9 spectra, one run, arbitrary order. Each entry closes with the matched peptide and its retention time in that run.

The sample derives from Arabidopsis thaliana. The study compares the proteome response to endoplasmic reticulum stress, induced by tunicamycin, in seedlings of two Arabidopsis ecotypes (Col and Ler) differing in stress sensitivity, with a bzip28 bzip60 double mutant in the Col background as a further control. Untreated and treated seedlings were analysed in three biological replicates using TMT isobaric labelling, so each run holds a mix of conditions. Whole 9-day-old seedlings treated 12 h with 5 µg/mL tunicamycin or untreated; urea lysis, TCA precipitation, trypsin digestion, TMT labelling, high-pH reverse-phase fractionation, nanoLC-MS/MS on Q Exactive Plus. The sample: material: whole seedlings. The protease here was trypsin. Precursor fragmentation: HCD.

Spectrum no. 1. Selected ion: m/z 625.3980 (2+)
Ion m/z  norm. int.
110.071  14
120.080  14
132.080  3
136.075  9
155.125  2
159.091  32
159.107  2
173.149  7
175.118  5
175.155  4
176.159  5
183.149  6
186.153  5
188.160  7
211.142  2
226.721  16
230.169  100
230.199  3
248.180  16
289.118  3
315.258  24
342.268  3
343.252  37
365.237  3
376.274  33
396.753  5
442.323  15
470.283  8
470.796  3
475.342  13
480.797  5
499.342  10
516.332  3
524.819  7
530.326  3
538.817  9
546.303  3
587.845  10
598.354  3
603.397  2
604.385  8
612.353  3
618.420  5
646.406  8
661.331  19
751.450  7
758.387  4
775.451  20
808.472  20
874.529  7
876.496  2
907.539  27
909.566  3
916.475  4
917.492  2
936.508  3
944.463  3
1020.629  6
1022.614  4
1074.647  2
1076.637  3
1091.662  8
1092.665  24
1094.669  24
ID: (+229.16)-IVGFEVK(+229.16) (prob. 0.99)
Marked peaks: F immonium at 120.080; cleaved tag at 230.169; a1 at 315.258; b1 at 343.252; y1 at 376.274; b2 at 442.323; y2 at 475.342; b3 at 499.342; y3 at 604.385; a4 at 618.420; b4 at 646.406; y4 at 751.450; b5 at 775.451; y5 at 808.472; y6 at 907.539
Eluted at 31.5 min

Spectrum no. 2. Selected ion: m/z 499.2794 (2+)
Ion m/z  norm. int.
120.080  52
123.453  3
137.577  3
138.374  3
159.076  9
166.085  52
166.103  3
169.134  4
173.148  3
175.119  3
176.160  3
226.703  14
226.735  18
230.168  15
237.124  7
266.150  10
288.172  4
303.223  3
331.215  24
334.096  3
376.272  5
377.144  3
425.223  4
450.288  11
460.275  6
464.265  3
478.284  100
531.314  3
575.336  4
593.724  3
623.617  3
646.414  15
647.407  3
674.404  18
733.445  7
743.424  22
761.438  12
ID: (+229.16)-TFPVSAF (prob. 0.99)
Marked peaks: F immonium at 120.080; internal SA at 159.076; y1 at 166.085; cleaved tag at 230.168; y2 at 237.124; a1 at 303.223; b1 at 331.215; a2 at 450.288; b2-H2O at 460.275; b2 at 478.284; b3 at 575.336; a4 at 646.414; a4 iso1 at 647.407; b4 at 674.404; a5 at 733.445; b5-H2O at 743.424; b5 at 761.438
Eluted at 38.9 min

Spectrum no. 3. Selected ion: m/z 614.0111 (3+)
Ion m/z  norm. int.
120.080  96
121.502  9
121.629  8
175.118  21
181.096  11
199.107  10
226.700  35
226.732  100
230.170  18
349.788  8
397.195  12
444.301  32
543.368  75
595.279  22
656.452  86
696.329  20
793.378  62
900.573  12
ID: (+229.16)-TLVLPFFPTGSFER (prob. 0.99)
Marked peaks: F immonium at 120.080; y1 at 175.118; internal PT-H2O at 181.096; internal PT at 199.107; cleaved tag at 230.170; y7(2+) at 397.195; b2 at 444.301; b3 at 543.368; y5 at 595.279; b4 at 656.452; y6 at 696.329; y7 at 793.378; b6 at 900.573
Eluted at 53.2 min

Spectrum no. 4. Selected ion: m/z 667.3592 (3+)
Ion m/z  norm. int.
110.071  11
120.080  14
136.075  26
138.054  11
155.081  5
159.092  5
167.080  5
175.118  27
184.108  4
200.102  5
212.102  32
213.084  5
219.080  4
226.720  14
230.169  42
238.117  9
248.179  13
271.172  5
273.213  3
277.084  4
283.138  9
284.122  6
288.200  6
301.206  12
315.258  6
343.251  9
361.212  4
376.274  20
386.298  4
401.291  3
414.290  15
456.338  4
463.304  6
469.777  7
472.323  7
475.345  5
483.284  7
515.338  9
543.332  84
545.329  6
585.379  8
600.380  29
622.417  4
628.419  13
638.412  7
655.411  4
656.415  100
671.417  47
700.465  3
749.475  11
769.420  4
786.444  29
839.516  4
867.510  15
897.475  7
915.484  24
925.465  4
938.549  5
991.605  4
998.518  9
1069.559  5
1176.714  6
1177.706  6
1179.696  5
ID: (+229.16)-AIELPNAM(+15.99)EN(+0.98)AGAALIR (prob. 0.99)
Marked peaks: y1 at 175.118; internal PN-CO at 184.108; internal AGA at 200.102; internal PN at 212.102; internal AM(+15.99) at 219.080; cleaved tag at 230.169; y2-NH3 at 271.172; a1 at 273.213; internal M(+15.99)E at 277.084; internal PNA at 283.138; y2 at 288.200; b1 at 301.206; a2 at 386.298; b2 at 414.290; y4 at 472.323; a3 at 515.338; b3 at 543.332; y6 at 600.380; a4 at 628.419; b4 at 656.415; y7 at 671.417; y8-NH3 at 769.420; y8 at 786.444; a6 at 839.516; b6 at 867.510; y9-H2O at 897.475; y9 at 915.484; b7 at 938.549; y10-CH4SO at 998.518; y11-CH4SO at 1069.559
Eluted at 33.7 min

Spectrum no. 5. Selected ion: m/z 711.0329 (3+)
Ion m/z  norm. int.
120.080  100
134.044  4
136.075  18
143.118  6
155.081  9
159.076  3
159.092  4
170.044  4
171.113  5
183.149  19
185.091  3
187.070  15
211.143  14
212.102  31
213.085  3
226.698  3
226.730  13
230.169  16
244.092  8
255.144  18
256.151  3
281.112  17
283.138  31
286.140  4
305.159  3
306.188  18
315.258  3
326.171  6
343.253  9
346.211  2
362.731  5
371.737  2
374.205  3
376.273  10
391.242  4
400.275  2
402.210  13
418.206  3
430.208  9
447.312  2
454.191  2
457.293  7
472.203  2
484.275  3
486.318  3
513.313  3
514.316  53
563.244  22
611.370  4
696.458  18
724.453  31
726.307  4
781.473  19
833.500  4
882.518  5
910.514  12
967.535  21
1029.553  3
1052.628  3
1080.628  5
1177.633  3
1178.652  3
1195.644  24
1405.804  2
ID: (+229.16)-IGGGPLGEGLDPLYPGGAFD (prob. 0.99)
Marked peaks: F immonium at 120.080; y1 at 134.044; Y immonium at 136.075; internal LG-CO at 143.118; internal GP at 155.081; internal GE-CO at 159.076; internal LG at 171.113; internal PL-CO at 183.149; internal DP-CO at 185.091; internal GE at 187.070; internal PL at 211.143; internal GGP at 212.102; internal DP at 213.085; cleaved tag at 230.169; internal GEG at 244.092; y2 at 281.112; internal PGGA at 283.138; internal GLD at 286.140; a1 at 315.258; internal LDP at 326.171; b1 at 343.253; internal PLY at 374.205; b2 at 400.275; internal PGGAF at 430.208; b3 at 457.293; a4 at 486.318; b4 at 514.316; y6 at 563.244; b5 at 611.370; a6 at 696.458; b6 at 724.453; y7 at 726.307; b7 at 781.473; a8 at 882.518; b8 at 910.514; b9 at 967.535; a10 at 1052.628; b10 at 1080.628; b11-H2O at 1177.633; b11-H2O iso1 at 1178.652; b11 at 1195.644
Eluted at 53.1 min

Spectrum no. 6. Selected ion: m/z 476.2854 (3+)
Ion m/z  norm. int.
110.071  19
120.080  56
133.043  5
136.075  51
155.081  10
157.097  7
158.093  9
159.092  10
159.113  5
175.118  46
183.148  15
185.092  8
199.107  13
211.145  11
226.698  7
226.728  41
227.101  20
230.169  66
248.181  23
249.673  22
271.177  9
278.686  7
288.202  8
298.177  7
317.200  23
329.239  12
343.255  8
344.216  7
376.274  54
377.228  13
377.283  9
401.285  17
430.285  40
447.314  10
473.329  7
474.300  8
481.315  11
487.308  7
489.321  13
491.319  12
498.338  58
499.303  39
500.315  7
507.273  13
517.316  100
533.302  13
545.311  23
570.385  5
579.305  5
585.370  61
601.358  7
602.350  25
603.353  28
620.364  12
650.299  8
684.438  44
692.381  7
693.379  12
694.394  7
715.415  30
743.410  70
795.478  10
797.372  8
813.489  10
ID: (+229.16)-SLSPEVSPLLR (prob. 0.99)
Marked peaks: internal SP-CO at 157.097; y1-NH3 at 158.093; y1 at 175.118; internal PL-CO at 183.148; internal SP at 185.092; internal PE-CO at 199.107; internal PL at 211.145; internal PE at 227.101; cleaved tag at 230.169; y4(2+) at 249.673; y2-NH3 at 271.177; y2 at 288.202; internal LSP at 298.177; b1 at 317.200; y3 at 401.285; b2 at 430.285; y4-NH3 at 481.315; a3 at 489.321; y4 at 498.338; b3 at 517.316; y5 at 585.370; y6 at 684.438; a5 at 715.415; b5 at 743.410
Eluted at 29.7 min

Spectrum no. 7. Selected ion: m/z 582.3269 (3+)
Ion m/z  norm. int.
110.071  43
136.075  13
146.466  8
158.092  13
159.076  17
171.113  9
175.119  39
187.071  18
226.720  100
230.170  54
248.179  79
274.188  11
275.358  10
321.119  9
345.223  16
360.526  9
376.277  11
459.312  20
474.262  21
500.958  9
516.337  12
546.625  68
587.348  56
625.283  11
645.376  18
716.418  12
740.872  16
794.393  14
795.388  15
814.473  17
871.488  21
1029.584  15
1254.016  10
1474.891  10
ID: TK(+229.16)GEAGTGNIIEAVR (prob. 0.99)
Marked peaks: y1-NH3 at 158.092; y1 at 175.119; cleaved tag at 230.170; y2 at 274.188; y3 at 345.223; b2 at 459.312; y4 at 474.262; b3 at 516.337; y5 at 587.348; b4 at 645.376; b5 at 716.418; y7 at 814.473; y8 at 871.488; y10 at 1029.584
Eluted at 13.3 min

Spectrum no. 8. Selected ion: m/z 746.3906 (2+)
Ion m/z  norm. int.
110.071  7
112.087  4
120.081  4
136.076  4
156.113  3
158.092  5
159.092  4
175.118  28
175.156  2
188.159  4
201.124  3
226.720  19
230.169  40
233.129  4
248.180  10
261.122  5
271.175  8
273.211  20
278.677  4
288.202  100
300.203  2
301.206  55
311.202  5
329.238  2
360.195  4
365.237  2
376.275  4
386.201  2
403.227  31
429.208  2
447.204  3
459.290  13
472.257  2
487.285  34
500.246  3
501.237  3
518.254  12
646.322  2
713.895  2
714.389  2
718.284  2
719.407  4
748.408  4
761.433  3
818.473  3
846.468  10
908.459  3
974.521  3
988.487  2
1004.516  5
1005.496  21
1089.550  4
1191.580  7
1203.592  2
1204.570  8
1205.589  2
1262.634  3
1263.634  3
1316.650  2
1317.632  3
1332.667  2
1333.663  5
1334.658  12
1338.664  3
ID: (+229.16)-AWPYVQN(+0.98)DLR (prob. 0.99)
Marked peaks: R-NH3 immonium at 112.087; Y immonium at 136.076; y1-NH3 at 158.092; W immonium at 159.092; y1 at 175.118; cleaved tag at 230.169; internal PY-CO at 233.129; internal PY at 261.122; y2-NH3 at 271.175; a1 at 273.211; y2 at 288.202; b1 at 301.206; internal PYV at 360.195; y3-NH3 at 386.201; y3 at 403.227; internal WPY at 447.204; a2 at 459.290; b2 at 487.285; y4-H2O at 500.246; y4 at 518.254; a5 at 818.473; b5 at 846.468; b6 at 974.521; y8 at 1005.496; b7 at 1089.550; y9 at 1191.580; b8 at 1204.570; b8 iso1 at 1205.589
Eluted at 27.3 min

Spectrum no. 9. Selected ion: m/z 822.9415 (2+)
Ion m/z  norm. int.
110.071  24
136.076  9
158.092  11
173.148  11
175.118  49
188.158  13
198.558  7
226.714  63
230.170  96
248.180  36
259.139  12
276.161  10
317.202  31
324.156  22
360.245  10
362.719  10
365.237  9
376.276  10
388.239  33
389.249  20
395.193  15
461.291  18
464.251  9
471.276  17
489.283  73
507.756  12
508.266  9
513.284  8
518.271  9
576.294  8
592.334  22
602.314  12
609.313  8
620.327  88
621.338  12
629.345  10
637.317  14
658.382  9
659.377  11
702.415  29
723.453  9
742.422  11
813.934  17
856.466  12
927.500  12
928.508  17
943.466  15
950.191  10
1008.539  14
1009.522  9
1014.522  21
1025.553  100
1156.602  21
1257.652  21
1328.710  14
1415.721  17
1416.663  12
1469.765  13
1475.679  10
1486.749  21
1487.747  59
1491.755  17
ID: (+229.16)-SATMPPEALEITR (prob. 0.99)
Marked peaks: y1-NH3 at 158.092; y1 at 175.118; cleaved tag at 230.170; y2-NH3 at 259.139; y2 at 276.161; b1 at 317.202; internal PPE at 324.156; a2 at 360.245; b2 at 388.239; y3 at 389.249; internal PPEA at 395.193; a3 at 461.291; b3-H2O at 471.276; b3 at 489.283; y9(2+) at 513.284; a4 at 592.334; b4-H2O at 602.314; b4 at 620.327; b4 iso1 at 621.338; internal PPEALE at 637.317; y6 at 702.415; precursor-H2O(2+) at 813.934; y8 at 928.508; b7 at 943.466; y9-NH3 at 1008.539; b8 at 1014.522; y9 at 1025.553; y10 at 1156.602; y11 at 1257.652; y12 at 1328.710
Eluted at 25.9 min